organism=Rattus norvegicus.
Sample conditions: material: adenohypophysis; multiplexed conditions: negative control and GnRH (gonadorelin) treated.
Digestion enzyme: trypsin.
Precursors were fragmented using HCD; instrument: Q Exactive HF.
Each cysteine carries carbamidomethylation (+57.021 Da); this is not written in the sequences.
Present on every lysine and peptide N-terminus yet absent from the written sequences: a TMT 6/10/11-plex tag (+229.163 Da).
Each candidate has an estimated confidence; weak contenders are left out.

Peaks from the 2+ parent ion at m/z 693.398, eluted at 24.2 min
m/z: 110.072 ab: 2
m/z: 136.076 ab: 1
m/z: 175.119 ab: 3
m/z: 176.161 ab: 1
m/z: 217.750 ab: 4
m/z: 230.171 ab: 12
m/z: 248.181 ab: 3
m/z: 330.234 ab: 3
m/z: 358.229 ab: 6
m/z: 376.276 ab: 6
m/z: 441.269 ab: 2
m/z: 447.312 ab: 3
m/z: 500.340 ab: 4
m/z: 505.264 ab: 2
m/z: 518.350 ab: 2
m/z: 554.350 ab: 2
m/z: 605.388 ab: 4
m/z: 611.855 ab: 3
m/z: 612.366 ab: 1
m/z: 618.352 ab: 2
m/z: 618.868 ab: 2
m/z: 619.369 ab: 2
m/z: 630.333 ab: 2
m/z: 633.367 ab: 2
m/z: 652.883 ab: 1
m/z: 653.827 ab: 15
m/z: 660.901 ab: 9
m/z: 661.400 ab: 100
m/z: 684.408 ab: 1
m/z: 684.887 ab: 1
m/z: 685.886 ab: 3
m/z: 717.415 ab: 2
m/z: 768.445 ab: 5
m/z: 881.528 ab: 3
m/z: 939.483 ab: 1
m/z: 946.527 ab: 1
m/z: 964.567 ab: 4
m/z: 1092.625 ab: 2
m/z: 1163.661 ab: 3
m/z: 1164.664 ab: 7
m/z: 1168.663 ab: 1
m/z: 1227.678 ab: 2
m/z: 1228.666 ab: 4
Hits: {"QM(+15.99)IYSAAK": "confident"}
Mods: oxidation on M2
Formula: C56[13C]8H106N12[15N]2O17S
Monoisotopic mass: 1384.7790 Da
Intensity explained: 70%
Backbone bonds with an ion: 7 of 7
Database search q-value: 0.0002
Neutral mass: 1384.781 Da
What each peak is: 136.08 immonium Y, 230.17 cleaved tag, 330.23 a1, 358.23 b1, 376.28 y1, 441.27 y6^2+, 447.31 y2, 500.34 y3-H2O, 505.26 b2, 518.35 y3, 554.35 b3-CH4SO, 605.39 y4, 618.35 b3, 661.40 p-CH4SO^2+, 684.89 p-NH3^2+, 717.42 b4-CH4SO, 768.45 y5, 881.53 y6, 939.48 b6, 946.53 b7-CH4SO, 964.57 y7-CH4SO